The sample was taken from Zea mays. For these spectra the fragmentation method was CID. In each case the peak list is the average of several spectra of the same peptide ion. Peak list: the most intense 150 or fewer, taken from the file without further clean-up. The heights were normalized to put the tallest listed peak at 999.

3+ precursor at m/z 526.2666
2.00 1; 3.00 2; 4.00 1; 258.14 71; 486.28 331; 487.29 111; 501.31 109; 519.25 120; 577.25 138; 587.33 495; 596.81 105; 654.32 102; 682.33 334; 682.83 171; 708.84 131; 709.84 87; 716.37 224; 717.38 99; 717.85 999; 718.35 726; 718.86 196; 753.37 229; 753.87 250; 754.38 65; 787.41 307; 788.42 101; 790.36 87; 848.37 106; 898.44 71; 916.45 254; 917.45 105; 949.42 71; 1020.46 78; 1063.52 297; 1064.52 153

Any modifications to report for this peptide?
No, nothing to report.

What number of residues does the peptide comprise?
15 residues long.

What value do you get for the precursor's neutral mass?
First m/z − 1.00728, then × 3: 1575.778 Da.

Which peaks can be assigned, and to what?
ion	m/z
y4	486.28
y5 +T	587.33
y6 +E	716.37
y7 +A	787.41
y8 +E	916.45
y9 +F	1063.52
y12^2 +GDK	682.33
y13^2 +A	717.85
y14^2 +A	753.37
b8	790.36
y2-H2O	258.14
y8-H2O	898.44
y13-H2O^2	708.84
y4+i	487.29
y12^2+i	682.83
y6+i	717.38
y13^2+i	718.35
y13^2+2i	718.86
y14^2+i	753.87
y14^2+2i	754.38
y7+i	788.42
y8+i	917.45
y9+i	1064.52

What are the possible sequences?
AAAGDKFEAETPIEK
Confidence: 99%